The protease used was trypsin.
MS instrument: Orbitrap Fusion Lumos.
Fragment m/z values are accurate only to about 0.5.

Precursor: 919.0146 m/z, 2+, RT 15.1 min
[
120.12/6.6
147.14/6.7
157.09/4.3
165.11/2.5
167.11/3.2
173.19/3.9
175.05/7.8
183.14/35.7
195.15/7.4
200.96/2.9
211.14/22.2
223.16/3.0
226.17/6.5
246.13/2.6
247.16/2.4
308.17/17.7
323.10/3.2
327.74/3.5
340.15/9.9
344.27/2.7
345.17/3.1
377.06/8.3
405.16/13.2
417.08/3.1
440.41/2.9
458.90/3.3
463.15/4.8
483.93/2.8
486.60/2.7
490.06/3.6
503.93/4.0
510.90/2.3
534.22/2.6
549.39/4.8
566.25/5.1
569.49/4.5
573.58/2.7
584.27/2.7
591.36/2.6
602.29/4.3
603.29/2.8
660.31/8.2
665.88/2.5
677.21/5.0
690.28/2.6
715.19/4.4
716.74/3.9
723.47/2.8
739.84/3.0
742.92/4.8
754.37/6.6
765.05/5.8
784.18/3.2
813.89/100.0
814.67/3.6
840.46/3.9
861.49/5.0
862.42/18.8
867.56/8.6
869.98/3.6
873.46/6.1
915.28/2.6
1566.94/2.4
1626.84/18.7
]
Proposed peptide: LPPPLPQNLLYTVSER - 99%
Mods: none
Elemental formula: C85H137N21O24
Calculated mass: 1836.0145 Da
Precursor mass error: +0.1 ppm
Neutral mass: 1836.015 Da
Residues whose order the peaks leave open: P6-L9, T12-E15
Assigned peaks: y1-H2O 157.09, y1 175.05, a2 183.14, b2 211.14, b3 308.17, b4 405.16, y5 591.36, y11(2+) 660.31, y6 754.37, y14(2+) 813.89, b8-NH3 840.46, y15(2+) 862.42, y7 867.56, y14 1626.84